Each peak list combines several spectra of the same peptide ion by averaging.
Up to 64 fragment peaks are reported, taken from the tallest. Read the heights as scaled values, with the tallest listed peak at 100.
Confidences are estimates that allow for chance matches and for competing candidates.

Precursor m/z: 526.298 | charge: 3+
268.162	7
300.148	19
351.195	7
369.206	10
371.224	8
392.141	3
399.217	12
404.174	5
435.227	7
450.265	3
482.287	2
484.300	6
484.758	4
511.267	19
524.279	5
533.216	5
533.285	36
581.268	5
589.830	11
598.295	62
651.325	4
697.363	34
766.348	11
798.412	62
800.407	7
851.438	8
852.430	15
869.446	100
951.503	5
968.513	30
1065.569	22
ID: ADIVLPVATVSGAHAR, 0.99
PTMs: none
Share of listed intensity explained: 89%
Backbone bonds with an ion: 9 of 15
Interpreted peaks:
268.162	7 "int(PVA)"
300.148	19 "b3"
351.195	7 "none"
369.206	10 "int(PVAT)"
371.224	8 "a4"
392.141	3 "none"
399.217	12 "b4"
404.174	5 "none"
435.227	7 "y9²⁺"
450.265	3 "none"
482.287	2 "none"
484.300	6 "none"
484.758	4 "y10²⁺"
511.267	19 "y5"
524.279	5 "y11-H2O²⁺"
533.216	5 "none"
533.285	36 "y11²⁺"
581.268	5 "y6-NH3"
589.830	11 "y12²⁺"
598.295	62 "y6"
651.325	4 "none"
697.363	34 "y7"
766.348	11 "none"
798.412	62 "y8"
800.407	7 "none"
851.438	8 "y9-H2O"
852.430	15 "y9-NH3"
869.446	100 "y9"
951.503	5 "none"
968.513	30 "y10"
1065.569	22 "y11"

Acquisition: The biological material was derived from Zea mays. Fragmented by CID.